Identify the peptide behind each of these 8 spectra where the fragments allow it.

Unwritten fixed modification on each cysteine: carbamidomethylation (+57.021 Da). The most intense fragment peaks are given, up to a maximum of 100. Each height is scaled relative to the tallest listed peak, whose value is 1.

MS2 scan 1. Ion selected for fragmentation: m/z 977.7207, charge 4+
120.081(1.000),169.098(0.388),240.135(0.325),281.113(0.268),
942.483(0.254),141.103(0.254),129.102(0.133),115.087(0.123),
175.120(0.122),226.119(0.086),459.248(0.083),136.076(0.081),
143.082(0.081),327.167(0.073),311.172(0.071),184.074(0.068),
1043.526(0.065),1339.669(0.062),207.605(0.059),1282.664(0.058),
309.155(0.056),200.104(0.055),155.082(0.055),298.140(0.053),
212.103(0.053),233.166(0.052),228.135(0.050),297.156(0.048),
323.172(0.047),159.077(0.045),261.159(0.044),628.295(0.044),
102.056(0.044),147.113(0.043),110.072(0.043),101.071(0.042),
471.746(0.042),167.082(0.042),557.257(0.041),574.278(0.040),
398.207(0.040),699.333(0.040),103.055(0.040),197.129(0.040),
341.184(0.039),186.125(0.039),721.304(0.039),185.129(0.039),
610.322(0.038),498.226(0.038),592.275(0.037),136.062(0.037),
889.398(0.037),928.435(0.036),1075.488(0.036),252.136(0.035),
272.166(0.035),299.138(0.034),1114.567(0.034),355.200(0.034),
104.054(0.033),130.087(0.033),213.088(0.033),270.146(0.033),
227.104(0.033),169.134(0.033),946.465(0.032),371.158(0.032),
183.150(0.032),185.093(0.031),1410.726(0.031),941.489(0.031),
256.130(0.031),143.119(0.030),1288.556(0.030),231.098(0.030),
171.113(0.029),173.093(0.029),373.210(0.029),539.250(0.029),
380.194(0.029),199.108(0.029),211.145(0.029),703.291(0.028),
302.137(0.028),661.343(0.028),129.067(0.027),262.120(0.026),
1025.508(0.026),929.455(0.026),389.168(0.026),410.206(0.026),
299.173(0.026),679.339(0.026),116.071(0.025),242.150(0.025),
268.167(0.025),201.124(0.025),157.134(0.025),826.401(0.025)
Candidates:
  TGLTPGGSGSMFPAPS[+79.9663]PNSTLFAQLAGPAATPGTIDFHR picked at isotope +1 (prob. 0.35)
  TGLTPGGS[+79.9663]GSMFPAPSPNSTLFAQLAGPAATPGTIDFHR picked at isotope +1 (prob. 0.20)
  TGLTPGGSGS[+79.9663]MFPAPSPNSTLFAQLAGPAATPGTIDFHR picked at isotope +1 (prob. 0.10)
  TGLTPGGSGSMFPAPSPNS[+79.9663]TLFAQLAGPAATPGTIDFHR picked at isotope +1 (prob. 0.10)
  other (prob. 0.25)
Peak annotations (first sequence):
175.120	y1
459.248	y3
574.278	y4
942.483	y8
471.746	y8(2+)
1043.526	y9
1114.567	y10
1282.664	y12
1339.669	y13
1410.726	y14
159.077	b2
373.210	b4
661.343	y13-H2O(2+)
355.200	b4-H2O
1075.488	b12-H2O
212.103	PGG internal
226.119	AGP internal
240.135	PAA internal
242.150	LAG internal
252.136	ATP-H2O internal
256.130	TPG internal
270.146	ATP internal
297.156	AGPA internal
299.138	PNS internal
327.167	ATPG internal
341.184	PAAT internal
101.071	immonium Q
104.054	immonium M
110.072	immonium H
120.081	immonium F

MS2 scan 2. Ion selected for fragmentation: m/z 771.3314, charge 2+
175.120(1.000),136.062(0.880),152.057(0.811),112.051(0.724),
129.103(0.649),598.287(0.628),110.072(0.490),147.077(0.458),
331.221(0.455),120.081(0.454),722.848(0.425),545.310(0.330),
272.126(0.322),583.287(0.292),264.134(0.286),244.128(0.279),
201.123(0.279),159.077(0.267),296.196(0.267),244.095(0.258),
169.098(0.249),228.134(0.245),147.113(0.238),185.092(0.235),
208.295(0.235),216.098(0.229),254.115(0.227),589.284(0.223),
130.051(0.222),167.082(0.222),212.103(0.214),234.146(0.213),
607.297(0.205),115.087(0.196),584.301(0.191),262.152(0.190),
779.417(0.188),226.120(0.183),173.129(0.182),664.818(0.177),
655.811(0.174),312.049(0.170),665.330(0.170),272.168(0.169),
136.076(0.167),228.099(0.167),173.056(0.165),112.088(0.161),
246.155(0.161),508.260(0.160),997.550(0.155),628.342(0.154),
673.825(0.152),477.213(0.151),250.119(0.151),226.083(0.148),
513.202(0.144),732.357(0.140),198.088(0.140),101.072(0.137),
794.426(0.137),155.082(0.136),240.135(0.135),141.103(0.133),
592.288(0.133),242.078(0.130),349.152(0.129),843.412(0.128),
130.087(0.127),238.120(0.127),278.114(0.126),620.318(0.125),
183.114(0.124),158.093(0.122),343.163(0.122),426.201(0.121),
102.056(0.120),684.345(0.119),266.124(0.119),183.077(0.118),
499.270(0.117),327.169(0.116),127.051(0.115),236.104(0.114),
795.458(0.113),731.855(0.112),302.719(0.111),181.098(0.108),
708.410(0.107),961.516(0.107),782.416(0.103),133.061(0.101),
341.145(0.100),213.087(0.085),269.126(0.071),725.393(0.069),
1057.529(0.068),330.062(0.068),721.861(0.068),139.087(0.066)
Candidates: unknown

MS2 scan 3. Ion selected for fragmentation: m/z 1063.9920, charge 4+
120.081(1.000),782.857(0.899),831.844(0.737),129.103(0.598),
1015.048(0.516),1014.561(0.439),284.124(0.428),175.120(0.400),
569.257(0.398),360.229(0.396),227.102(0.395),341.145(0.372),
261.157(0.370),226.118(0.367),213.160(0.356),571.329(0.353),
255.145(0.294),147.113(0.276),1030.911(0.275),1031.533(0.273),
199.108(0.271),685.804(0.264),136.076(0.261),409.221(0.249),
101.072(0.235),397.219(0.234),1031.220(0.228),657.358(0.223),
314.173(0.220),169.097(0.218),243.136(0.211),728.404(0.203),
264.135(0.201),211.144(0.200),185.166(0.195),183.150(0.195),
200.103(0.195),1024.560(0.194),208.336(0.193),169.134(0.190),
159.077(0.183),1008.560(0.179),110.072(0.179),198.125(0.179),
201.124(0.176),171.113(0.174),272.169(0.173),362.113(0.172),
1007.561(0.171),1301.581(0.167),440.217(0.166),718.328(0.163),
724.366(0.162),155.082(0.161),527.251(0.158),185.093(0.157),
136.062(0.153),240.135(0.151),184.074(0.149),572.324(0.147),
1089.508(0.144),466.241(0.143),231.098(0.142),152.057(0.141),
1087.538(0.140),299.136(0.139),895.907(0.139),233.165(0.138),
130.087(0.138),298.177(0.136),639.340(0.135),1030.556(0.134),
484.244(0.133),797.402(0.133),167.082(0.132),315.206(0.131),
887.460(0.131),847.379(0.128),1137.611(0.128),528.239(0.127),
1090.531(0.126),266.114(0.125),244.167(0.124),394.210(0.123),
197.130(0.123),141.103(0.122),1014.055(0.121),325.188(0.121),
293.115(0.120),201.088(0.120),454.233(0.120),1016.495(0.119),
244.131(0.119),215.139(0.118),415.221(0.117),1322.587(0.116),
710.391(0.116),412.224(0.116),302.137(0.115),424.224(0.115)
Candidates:
  SALSAQVAPEN[+0.9840]VSPVTDDGVLEAIPEPPS[+79.9663]PDELEGHDFSR (prob. 0.50)
  SALSAQVAPENVSPVTDDGVLEAIPEPPS[+79.9663]PDELEGHDFSR picked at isotope +1 (prob. 0.35)
Peak annotations (first sequence):
175.120	y1
409.221	y3
718.328	y6
847.379	y7
1089.508	y9
1301.581	y11
831.844	y14(2+)
159.077	b2
657.358	b7
728.404	b8
685.804	y12-H3PO4(2+)
782.857	y14-H3PO4(2+)
895.907	y16-H3PO4(2+)
412.224	b5-H2O
639.340	b7-H2O
710.391	b8-H2O
244.167	a3
284.124	N[+0.9840]VS-H2O internal
298.177	PVT internal
302.137	N[+0.9840]VS internal
314.173	LEA internal
362.113	PPS[+79.9663] internal
101.072	immonium Q
110.072	immonium H
120.081	immonium F

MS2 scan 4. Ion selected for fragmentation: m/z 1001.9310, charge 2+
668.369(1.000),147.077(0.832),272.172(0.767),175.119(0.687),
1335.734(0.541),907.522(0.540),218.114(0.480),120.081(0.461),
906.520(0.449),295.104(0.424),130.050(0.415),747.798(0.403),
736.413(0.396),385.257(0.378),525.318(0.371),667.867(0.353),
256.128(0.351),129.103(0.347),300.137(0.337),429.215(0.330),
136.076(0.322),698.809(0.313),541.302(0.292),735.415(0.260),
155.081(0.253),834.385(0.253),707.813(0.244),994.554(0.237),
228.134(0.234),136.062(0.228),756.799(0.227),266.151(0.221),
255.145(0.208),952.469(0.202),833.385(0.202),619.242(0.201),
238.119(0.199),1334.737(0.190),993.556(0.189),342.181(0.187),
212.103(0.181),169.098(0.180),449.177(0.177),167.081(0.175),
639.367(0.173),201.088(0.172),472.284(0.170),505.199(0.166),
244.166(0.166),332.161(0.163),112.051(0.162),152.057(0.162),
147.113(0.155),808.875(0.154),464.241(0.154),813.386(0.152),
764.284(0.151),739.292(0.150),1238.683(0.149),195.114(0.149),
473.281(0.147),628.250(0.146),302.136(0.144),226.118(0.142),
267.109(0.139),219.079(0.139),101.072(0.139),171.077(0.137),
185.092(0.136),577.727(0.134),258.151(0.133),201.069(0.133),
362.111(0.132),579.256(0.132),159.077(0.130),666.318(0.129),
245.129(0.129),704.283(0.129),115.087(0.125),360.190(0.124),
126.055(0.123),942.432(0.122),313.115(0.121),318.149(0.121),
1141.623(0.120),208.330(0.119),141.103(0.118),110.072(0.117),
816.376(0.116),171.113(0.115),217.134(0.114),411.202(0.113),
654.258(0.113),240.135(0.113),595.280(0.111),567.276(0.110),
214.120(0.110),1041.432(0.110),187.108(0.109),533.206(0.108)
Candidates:
  TRS[+79.9663]HMAFENTSTSIAAAQ (prob. 0.60)
  T[+79.9663]RSHMAFENTSTSIAAAQ (prob. 0.40)
Peak annotations (first sequence):
147.077	y1
218.114	y2
360.190	y4
473.281	y5
258.151	b2
764.284	b6
577.727	b9(2+)
628.250	b10(2+)
130.050	y1-NH3
201.088	y2-NH3
464.241	b4-H3PO4
595.280	b5-H3PO4
666.318	b6-H3PO4
813.386	b7-H3PO4
942.432	b8-H3PO4
579.256	b10-H3PO4(2+)
619.242	b10-H2O(2+)
756.799	b13-H2O(2+)
808.875	b15-H3PO4(2+)
214.120	AAA internal
101.072	immonium Q
110.072	immonium H
120.081	immonium F

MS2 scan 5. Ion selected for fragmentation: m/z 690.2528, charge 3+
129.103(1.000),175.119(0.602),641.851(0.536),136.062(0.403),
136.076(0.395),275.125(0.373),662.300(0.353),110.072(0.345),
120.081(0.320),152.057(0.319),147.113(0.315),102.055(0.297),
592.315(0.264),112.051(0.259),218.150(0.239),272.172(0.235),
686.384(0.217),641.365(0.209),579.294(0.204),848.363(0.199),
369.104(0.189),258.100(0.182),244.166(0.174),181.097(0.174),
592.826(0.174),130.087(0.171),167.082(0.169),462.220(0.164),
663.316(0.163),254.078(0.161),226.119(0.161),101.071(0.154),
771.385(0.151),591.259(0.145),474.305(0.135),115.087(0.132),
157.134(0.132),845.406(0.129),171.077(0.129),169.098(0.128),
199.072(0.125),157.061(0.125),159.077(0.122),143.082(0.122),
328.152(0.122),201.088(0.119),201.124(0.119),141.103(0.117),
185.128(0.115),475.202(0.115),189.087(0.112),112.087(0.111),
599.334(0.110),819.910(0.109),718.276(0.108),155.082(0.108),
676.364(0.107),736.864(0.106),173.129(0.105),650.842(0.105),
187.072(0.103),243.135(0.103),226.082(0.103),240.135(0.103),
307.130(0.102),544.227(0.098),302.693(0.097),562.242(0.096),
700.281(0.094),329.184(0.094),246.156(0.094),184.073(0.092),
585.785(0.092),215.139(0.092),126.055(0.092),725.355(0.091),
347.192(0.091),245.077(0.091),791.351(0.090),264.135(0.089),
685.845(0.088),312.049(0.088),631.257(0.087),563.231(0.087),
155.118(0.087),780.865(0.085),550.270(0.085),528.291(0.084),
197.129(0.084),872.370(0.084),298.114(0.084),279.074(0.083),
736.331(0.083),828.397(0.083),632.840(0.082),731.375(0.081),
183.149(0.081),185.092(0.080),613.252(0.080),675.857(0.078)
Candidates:
  HHAESSSSS[+79.9663]DDGEAEDEAK picked at isotope +1 (prob. 0.25)
  HHAESSS[+79.9663]SSDDGEAEDEAK picked at isotope +1 (prob. 0.25)
  HHAESS[+79.9663]SSSDDGEAEDEAK picked at isotope +1 (prob. 0.20)
  HHAESSSS[+79.9663]SDDGEAEDEAK picked at isotope +1 (prob. 0.20)
Peak annotations (first sequence):
147.113	y1
218.150	y2
347.192	y3
462.220	y4
591.259	y5
662.300	y6
848.363	y8
275.125	b2
475.202	b4
562.242	b5
129.103	y1-H2O
130.087	y1-NH3
201.124	y2-NH3
329.184	y3-H2O
328.152	b3-H2O
544.227	b5-H2O
631.257	b6-H2O
102.055	immonium E
110.072	immonium H

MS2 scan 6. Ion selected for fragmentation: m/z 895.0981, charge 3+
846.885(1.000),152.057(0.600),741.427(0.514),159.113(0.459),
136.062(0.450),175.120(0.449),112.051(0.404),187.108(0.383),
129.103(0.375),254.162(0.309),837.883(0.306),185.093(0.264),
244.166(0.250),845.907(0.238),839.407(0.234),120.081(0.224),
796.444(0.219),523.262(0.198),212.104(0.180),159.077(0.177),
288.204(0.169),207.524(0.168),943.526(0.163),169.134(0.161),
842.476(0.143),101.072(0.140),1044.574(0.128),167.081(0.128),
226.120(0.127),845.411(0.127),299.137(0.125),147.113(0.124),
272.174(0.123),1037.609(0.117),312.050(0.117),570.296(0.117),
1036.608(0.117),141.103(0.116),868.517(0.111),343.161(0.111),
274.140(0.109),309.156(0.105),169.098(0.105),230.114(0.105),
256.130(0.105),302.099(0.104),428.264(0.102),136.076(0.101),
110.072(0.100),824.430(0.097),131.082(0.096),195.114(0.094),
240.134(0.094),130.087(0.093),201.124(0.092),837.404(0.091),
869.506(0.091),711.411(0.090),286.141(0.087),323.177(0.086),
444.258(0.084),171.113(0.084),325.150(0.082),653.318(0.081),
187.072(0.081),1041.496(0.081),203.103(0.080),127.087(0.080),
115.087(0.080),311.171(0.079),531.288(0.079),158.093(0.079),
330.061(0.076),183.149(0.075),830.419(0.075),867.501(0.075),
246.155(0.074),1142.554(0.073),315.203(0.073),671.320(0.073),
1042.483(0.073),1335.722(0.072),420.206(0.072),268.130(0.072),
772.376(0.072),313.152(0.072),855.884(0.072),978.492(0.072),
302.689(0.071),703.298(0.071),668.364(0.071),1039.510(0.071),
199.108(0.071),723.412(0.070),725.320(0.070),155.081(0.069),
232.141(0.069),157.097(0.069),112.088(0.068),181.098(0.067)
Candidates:
  SVSSSTTTGTAGTVTTTTTTPLSS[+79.9663]SLR picked at isotope +1 (prob. 0.40)
  SVSSSTTTGTAGTVTTTTTTPLSSS[+79.9663]LR picked at isotope +1 (prob. 0.30)
  SVSSSTTTGTAGTVTTTTTTPLS[+79.9663]SSLR picked at isotope +1 (prob. 0.15)
Peak annotations (first sequence):
175.120	y1
288.204	y2
839.407	y7
420.206	y7(2+)
1041.496	y9
1142.554	y10
187.108	b2
274.140	b3
158.093	y1-NH3
444.258	y4-H3PO4
531.288	y5-H3PO4
725.320	y6-NH3
741.427	y7-H3PO4
842.476	y8-H3PO4
943.526	y9-H3PO4
1044.574	y10-H3PO4
169.098	b2-H2O
256.130	b3-H2O
343.161	b4-H2O
159.113	a2
212.104	GTA-H2O internal
230.114	GTA internal
112.088	immonium R-NH3

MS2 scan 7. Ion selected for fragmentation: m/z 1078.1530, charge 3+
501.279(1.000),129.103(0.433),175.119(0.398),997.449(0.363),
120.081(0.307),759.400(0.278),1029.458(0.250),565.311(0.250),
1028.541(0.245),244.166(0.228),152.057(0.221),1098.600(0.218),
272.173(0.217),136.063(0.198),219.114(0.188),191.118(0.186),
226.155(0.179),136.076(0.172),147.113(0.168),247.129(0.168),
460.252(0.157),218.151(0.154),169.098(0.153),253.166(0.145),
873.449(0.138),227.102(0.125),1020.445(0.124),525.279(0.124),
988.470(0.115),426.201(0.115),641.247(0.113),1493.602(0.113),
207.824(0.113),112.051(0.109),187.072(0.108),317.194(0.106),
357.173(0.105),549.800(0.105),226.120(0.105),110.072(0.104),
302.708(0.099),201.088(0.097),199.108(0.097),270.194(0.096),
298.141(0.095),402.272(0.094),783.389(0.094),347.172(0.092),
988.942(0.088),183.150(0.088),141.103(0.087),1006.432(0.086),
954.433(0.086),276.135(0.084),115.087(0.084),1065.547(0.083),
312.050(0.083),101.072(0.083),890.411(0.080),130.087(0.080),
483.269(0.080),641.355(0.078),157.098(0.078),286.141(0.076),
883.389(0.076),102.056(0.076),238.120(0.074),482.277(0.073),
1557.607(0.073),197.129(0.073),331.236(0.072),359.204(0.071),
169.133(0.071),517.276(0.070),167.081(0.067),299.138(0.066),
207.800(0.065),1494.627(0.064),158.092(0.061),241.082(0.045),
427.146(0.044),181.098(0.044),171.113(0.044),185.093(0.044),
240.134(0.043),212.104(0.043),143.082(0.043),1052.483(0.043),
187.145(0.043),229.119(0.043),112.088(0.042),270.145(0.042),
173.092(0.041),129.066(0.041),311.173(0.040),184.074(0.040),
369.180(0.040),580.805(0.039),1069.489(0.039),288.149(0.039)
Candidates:
  IRPDT[+79.9663]PEADVEADDEADDVPKNPTTPSTR picked at isotope +1 (prob. 0.90)
Peak annotations:
175.119	y1
460.252	y4
759.400	y7
873.449	y8
501.279	y9(2+)
1098.600	y10
549.800	y10(2+)
1029.458	y19(2+)
270.194	b2
482.277	b4
158.092	y1-NH3
1020.445	y19-H2O(2+)
253.166	b2-NH3
565.311	b5-H3PO4
286.141	ADV internal
298.141	PEA internal
102.056	immonium E
112.088	immonium R-NH3

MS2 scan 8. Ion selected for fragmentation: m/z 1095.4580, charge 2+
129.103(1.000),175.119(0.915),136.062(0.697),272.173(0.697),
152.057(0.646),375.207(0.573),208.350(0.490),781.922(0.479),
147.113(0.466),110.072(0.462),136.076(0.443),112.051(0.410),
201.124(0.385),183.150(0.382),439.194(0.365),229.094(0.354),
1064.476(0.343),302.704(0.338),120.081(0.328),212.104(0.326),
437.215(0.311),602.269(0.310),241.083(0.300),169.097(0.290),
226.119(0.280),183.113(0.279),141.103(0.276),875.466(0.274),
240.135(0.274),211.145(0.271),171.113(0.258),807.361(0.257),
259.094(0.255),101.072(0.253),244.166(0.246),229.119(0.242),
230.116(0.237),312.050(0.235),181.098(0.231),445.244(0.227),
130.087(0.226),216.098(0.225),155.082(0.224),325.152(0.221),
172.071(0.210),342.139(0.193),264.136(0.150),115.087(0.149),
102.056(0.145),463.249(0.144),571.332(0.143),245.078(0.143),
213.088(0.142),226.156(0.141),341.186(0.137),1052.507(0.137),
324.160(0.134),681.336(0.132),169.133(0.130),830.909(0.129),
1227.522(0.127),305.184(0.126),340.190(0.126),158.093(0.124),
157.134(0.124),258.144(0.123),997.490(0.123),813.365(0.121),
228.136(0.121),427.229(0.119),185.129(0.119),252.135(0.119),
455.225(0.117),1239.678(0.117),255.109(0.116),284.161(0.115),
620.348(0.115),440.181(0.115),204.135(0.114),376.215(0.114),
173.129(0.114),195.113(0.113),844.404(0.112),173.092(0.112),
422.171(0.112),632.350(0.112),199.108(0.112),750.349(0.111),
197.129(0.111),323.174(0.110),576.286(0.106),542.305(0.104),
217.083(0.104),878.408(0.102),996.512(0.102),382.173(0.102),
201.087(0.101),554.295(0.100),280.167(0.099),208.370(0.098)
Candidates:
  GGTGSIVEYYGEGAS[+79.9663]SMSATGK picked at isotope +1 (prob. 0.70)
  GGTGSIVEYYGEGASS[+79.9663]MSATGK picked at isotope +1 (prob. 0.15)
  GGTGSIVEYYGEGASSMS[+79.9663]ATGK picked at isotope +1 (prob. 0.10)
Peak annotations (first sequence):
147.113	y1
204.135	y2
305.184	y3
376.215	y4
463.249	y5
681.336	y7
216.098	b3
129.103	y1-H2O
130.087	y1-NH3
445.244	y5-H2O
576.286	y6-H2O
750.349	y8-H3PO4
878.408	y10-H3PO4
1064.476	y12-H3PO4
1227.522	y13-H3PO4
255.109	b4-H2O
342.139	b5-H2O
455.225	b6-H2O
554.295	b7-H2O
102.056	immonium E
136.076	immonium Y

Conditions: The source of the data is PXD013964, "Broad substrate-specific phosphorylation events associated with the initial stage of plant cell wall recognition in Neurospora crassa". The sample analysed here came from Neurospora crassa. Digestion protease: trypsin. The data come from Q Exactive.